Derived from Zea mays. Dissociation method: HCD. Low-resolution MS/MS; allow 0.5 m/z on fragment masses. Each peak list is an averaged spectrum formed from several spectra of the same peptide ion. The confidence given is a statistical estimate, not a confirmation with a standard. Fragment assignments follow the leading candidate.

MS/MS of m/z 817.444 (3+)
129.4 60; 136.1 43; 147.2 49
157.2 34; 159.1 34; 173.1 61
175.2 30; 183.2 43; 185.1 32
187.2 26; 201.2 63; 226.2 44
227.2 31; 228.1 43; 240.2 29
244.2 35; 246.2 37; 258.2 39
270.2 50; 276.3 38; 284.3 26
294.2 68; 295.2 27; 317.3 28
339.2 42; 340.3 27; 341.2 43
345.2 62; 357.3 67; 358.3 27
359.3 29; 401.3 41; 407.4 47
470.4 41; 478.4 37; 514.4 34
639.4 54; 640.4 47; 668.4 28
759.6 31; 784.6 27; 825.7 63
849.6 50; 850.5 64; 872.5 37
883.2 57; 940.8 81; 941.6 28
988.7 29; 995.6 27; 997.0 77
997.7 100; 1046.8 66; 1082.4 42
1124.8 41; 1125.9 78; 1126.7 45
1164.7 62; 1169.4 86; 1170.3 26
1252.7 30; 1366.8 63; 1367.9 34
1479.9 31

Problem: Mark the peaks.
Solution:
* 147.2 = y1
* 173.1 = a2
* 183.2 = b2-H2O
* 201.2 = b2
* 270.2 = b3-H2O
* 294.2 = y2
* 341.2 = b4-H2O
* 359.3 = b4
* 407.4 = y3
* 478.4 = y4
* 668.4 = b7-H2O
* 825.7 = y14^2+
* 883.2 = y15^2+
* 940.8 = y16^2+
* 995.6 = y8
* 997.0 = y17^2+
* 1046.8 = y18^2+
* 1082.4 = y19^2+
* 1124.8 = y9
* 1125.9 = y20^2+
* 1169.4 = y21^2+
* 1252.7 = y10
* 1366.8 = y11
* 1367.9 = y11 iso1
* 1479.9 = y12

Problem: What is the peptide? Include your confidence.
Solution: {"ISSAVIDDGLINKEEFQLALFK": "99%"}

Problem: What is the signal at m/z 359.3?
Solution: The ion at m/z 359.3 is b4, corresponding to the first 4 residues (ISSA), charge 1+.

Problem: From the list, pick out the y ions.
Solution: y1, y2, y3, y4, y8, y9, y10, y11, y12, y14, y15, y16, y17, y18, y19, y20 and y21.